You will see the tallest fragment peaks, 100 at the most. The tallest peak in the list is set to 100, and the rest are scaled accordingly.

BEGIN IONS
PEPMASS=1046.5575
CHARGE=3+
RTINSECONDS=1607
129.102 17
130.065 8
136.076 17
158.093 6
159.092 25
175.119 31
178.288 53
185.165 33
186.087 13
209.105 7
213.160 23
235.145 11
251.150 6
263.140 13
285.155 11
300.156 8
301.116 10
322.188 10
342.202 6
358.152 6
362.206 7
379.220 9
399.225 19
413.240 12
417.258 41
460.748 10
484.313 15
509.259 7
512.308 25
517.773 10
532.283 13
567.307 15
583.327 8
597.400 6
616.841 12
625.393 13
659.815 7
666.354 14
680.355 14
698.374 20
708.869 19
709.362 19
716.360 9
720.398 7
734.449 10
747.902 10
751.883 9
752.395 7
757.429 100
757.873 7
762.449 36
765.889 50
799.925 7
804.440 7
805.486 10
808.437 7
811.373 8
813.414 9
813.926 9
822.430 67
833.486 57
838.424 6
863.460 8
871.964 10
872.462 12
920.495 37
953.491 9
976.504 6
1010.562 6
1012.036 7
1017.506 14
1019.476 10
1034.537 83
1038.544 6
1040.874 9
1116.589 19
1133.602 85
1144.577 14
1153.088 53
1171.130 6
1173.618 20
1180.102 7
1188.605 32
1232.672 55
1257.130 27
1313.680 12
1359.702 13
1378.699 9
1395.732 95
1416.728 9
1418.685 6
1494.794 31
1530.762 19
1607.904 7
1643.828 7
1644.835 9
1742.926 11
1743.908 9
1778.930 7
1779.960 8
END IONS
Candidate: LVEGILHAPDAGWGNLVYVVNYPKDNKR - 99%
PTMs: none
Theoretical neutral mass: 3136.6458 Da
Mass error: +1.6 ppm
Matched intensity: 83%
Bond coverage: 22 of 27
Protein: TAR DNA-binding protein 43 (Tardbp, Q921F2)
Organism: Mus musculus
Neutral mass: 3136.651 Da
Annotation:
* 175.119 = y1
* 417.258 = y3
* 532.283 = y4
* 757.429 = y6
* 379.220 = y6^2
* 920.495 = y7
* 460.748 = y7^2
* 1034.537 = y8
* 517.773 = y8^2
* 1133.602 = y9
* 567.307 = y9^2
* 1232.672 = y10
* 616.841 = y10^2
* 1395.732 = y11
* 698.374 = y11^2
* 1494.794 = y12
* 747.902 = y12^2
* 1607.904 = y13
* 804.440 = y13^2
* 1778.930 = y15
* 1153.088 = y20^2
* 1188.605 = y21^2
* 1257.130 = y22^2
* 1313.680 = y23^2
* 213.160 = b2
* 342.202 = b3
* 399.225 = b4
* 512.308 = b5
* 625.393 = b6
* 762.449 = b7
* 833.486 = b8
* 1116.589 = b11
* 1173.618 = b12
* 1359.702 = b13
* 680.355 = b13^2
* 1416.728 = b14
* 708.869 = b14^2
* 1530.762 = b15
* 765.889 = b15^2
* 822.430 = b16^2
* 1742.926 = b17
* 871.964 = b17^2
* 953.491 = b18^2
* 158.093 = y1-NH3
* 1017.506 = y8-NH3
* 509.259 = y8-NH3^2
* 1378.699 = y11-NH3
* 1038.544 = y18-NH3^2
* 1144.577 = y20-NH3^2
* 1180.102 = y21-NH3^2
* 813.414 = b16-H2O^2
* 813.926 = b16-NH3^2
* 863.460 = b17-NH3^2
* 185.165 = a2
* 484.313 = a5
* 597.400 = a6
* 1040.874 = parent-NH3^3
* 209.105 = int HA
* 235.145 = int VY-CO
* 251.150 = int LH
* 263.140 = int VY
* 285.155 = int GNL
* 300.156 = int EGI
* 322.188 = int LHA
* 358.152 = int WGN
* 362.206 = int VYV
* 413.240 = int EGIL
* 136.076 = immonium Y
* 159.092 = immonium W
* 872.462 = b17^2 M+1

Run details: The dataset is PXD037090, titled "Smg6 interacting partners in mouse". Taxon: Mus musculus. Sample conditions: material: chromatoid body from testis; genotype: control (Smg6 floxed, Ngn3-Cre negative); extract: DDX4 immunoprecipitation (chromatoid body isolation). Proteins were cut into peptides with trypsin. Spectra from LTQ Orbitrap Elite, fragmentation method HCD.